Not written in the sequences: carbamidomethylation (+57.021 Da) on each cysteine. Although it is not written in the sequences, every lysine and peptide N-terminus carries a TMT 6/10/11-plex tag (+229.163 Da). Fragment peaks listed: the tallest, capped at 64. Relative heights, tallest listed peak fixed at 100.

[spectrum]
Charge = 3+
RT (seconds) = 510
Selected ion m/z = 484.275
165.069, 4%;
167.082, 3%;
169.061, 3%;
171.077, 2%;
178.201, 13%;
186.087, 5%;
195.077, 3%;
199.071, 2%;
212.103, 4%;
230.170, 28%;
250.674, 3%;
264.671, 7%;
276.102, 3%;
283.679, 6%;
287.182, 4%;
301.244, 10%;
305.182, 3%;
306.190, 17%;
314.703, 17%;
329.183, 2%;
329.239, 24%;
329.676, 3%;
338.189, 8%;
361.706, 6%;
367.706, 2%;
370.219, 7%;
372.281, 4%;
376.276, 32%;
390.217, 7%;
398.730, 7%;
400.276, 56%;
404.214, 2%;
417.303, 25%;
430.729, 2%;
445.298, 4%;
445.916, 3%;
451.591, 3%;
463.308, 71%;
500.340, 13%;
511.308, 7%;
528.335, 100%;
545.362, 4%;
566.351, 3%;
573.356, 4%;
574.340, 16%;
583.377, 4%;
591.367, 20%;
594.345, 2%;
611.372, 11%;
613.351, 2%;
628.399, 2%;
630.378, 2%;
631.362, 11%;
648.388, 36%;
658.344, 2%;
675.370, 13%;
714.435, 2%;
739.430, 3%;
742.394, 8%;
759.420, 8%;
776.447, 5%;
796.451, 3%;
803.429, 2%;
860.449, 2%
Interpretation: VAQM[Oxidation]QGQSK - 99%
Monoisotopic mass: 1449.8015 Da
Matched intensity: 72%
Bond coverage: 8 of 8
Precursor neutral mass: 1449.803 Da
Marked peaks: {"y1": 376.276, "y2": 463.308, "y3": 591.367, "y4": 648.388, "y5": 776.447, "b1": 329.239, "b2": 400.276, "b3": 528.335, "b4": 675.370, "b5": 803.429, "b6": 860.449, "y2-H2O": 445.298, "y3-H2O": 573.356, "y3-NH3": 574.340, "y3-H2O++": 287.182, "y4-H2O": 630.378, "y4-NH3": 631.362, "y5-NH3": 759.420, "b3-NH3": 511.308, "b4-CH4SO": 611.372, "b4-NH3": 658.344, "b5-CH4SO": 739.430, "b6-CH4SO": 796.451, "a1": 301.244, "a2": 372.281, "a3": 500.340, "int. QG": 186.087, "int. QM[Oxidation]": 276.102, "whole tag": 230.170}

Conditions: Source species: Mus musculus. Sample conditions: run type: fraction series; material: liver; genotype: Hlcs floxed; time: 24 h fasted; tmt mix: eGFP-injected control and iCre-injected Hlcs liver knockout; fraction: 1. Cleavage enzyme: trypsin. The mass spectrometer used was Orbitrap Fusion Lumos, with HCD as the fragmentation method.